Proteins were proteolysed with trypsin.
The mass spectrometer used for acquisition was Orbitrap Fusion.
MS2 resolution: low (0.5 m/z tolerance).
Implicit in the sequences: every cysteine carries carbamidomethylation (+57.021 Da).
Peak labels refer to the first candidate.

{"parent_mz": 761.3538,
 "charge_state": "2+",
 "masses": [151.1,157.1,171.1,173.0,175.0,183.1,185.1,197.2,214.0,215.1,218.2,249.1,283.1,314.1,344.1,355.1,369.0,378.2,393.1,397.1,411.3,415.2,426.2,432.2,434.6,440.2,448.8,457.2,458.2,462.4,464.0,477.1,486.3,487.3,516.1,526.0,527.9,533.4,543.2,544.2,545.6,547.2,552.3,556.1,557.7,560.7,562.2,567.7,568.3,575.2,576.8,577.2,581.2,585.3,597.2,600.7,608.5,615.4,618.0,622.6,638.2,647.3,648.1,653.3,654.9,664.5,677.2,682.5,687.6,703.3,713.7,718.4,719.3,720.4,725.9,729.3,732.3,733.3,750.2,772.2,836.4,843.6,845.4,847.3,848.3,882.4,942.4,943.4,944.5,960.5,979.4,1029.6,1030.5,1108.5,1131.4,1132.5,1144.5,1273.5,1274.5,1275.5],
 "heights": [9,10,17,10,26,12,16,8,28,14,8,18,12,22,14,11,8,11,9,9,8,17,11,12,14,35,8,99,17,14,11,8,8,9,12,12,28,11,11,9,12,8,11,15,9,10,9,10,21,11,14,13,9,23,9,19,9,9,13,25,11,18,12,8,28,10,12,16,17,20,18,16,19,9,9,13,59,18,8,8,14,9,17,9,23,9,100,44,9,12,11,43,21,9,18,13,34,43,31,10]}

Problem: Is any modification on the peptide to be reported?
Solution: Yep: oxidation on M2.

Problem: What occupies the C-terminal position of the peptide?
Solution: That is arginine (R).

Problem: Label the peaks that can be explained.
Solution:
m/z 175.0: y1
m/z 249.1: b2
m/z 378.2: b3
m/z 440.2: y4-NH3
m/z 457.2: y4
m/z 458.2: y4 M+1
m/z 562.2: b5-H2O
m/z 585.3: y5
m/z 677.2: b6
m/z 732.3: y6
m/z 733.3: y6 M+1
m/z 772.2: b7-H2O
m/z 845.4: y7
m/z 942.4: y8
m/z 943.4: y8 M+1
m/z 1029.6: y9
m/z 1030.5: y9 M+1
m/z 1144.5: y10
m/z 1273.5: y11
m/z 1274.5: y11 M+1

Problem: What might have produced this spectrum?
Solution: TM(+15.99)EDSPIFQPGQR (99%)